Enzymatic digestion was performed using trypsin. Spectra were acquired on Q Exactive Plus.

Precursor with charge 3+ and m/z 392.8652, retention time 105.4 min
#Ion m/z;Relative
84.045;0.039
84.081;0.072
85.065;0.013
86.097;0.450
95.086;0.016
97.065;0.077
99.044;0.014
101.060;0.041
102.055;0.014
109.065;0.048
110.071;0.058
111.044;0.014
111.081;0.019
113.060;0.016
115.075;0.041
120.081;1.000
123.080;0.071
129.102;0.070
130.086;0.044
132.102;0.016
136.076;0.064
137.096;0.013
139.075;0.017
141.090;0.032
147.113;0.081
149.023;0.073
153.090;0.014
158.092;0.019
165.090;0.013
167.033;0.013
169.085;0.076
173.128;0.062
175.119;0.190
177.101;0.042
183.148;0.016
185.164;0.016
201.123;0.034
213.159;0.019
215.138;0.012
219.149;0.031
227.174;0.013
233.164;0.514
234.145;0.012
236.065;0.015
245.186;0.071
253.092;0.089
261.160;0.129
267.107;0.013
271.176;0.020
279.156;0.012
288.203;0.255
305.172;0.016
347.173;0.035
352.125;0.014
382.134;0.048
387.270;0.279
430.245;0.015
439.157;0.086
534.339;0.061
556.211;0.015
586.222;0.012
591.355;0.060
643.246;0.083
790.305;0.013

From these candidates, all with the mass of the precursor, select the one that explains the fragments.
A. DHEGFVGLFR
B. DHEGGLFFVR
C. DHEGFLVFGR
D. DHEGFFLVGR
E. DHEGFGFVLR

Candidate E. A count of matched b and y ions gives 6 for A, 4 for B, 6 for C, 6 for D and 10 for E.

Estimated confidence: confident
Peak identities:
immonium E-H2O: 84.045
immonium L/I: 86.097
immonium E: 102.055
immonium H: 110.071
immonium F: 120.081
y1-NH3: 158.092
y1: 175.119
internal-VL-CO: 185.164
internal-VL: 213.159
b2: 253.092
internal-HE: 267.107
y2-NH3: 271.176
y2: 288.203
b3: 382.134
y3: 387.270
b4: 439.157
y4: 534.339
b5: 586.222
y5: 591.355
b6: 643.246